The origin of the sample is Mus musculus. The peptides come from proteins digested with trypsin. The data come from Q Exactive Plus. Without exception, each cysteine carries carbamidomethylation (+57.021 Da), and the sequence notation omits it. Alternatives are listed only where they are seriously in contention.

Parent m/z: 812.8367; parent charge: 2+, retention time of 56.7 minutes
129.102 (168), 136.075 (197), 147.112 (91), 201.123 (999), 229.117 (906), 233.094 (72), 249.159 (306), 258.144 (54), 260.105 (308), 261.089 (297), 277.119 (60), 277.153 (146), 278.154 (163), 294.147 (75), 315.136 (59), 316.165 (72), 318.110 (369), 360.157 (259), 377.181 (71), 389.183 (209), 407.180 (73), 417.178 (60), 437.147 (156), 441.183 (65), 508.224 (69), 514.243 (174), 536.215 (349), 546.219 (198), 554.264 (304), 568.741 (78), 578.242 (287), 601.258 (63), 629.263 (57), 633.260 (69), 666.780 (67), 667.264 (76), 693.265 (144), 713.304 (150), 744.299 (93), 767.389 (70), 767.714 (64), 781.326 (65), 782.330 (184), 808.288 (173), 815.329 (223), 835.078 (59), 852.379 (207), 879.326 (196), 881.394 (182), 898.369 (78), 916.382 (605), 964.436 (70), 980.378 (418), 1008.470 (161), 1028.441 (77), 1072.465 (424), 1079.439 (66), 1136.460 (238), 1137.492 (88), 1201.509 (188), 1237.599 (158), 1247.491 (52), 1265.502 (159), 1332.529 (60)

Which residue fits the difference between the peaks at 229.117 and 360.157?
The interval measures 131.040 and matches methionine (M), residue mass 131.040.

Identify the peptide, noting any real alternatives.
DIMEGVTADDHM(+15.99)M(+15.99)K - 99%

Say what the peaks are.
201.123 a(2)
229.117 b(2)
916.382 y(8)-CH4SO
1072.465 y(10)-CH4SO
980.378 y(8)
318.110 int(MEG)
578.242 y(4)
360.157 b(3)
1136.460 y(10)
815.329 y(7)-CH4SO
546.219 b(5)
879.326 y(7)
1201.509 y(11)-CH4SO
514.243 y(4)-CH4SO
808.288 y(6)
129.102 y(1)-H2O
1265.502 y(11)
693.265 y(5)
744.299 y(6)-CH4SO
147.112 y(1)
568.741 y(10)++
294.147 y(2)
377.181 y(3)-CH4SO
633.260 y(11)++
1079.439 y(9)
441.183 y(3)
601.258 y(11)-CH4SO++
277.119 y(2)-NH3
417.178 int(MEGV)
629.263 y(5)-CH4SO
258.144 int(GVT)
1247.491 y(11)-H2O

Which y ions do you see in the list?
y1, y2, y3, y4, y5, y6, y7, y8, y9, y10 and y11.

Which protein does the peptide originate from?
DBIRD complex subunit ZNF326 (Znf326, O88291), residues 388 to 401 (shared; other genes: 1).

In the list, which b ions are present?
b2, b3 and b5.

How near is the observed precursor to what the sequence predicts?
Computed m/z 812.8362, giving +0.6 ppm error.